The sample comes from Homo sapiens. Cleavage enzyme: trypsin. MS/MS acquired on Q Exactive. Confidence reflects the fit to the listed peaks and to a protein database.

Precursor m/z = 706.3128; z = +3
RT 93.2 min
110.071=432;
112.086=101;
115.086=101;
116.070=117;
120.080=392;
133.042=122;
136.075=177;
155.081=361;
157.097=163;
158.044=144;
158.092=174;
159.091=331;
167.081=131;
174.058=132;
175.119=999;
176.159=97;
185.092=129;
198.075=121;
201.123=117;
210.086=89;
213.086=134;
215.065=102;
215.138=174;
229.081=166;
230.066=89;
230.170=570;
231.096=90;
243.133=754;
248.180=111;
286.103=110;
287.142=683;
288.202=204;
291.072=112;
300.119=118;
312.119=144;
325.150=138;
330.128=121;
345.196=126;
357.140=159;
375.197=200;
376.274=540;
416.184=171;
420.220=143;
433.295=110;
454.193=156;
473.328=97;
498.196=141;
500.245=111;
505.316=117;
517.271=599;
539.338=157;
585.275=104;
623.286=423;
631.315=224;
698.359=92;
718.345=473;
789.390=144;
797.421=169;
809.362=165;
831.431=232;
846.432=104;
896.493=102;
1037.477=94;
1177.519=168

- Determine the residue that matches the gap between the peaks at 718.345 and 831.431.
  They sit 113.086 apart, and that matches leucine or isoleucine (L/I) (residue mass 113.084).

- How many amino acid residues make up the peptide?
  Length: 20 residues.

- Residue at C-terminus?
  Arginine, i.e. R.

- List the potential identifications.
  [+42.0106]-MLEAPGPSDGC[+57.0215]ELSNPSASR (prob. 0.99)

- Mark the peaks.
  175.119 (y1), 420.220 (y4), 517.271 (y5), 631.315 (y6), 718.345 (y7), 831.431 (y8), 1177.519 (y11), 174.058 (b1), 287.142 (b2), 416.184 (b3), 158.092 (y1-NH3), 500.245 (y5-NH3), 623.286 (b6-H2O), 300.119 (PSD internal), 357.140 (GPSD internal), 454.193 (PGPSD internal), 112.086 (Imm-R-NH3), 133.042 (Imm-C(cam))

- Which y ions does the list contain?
  y1, y4, y5, y6, y7, y8 and y11.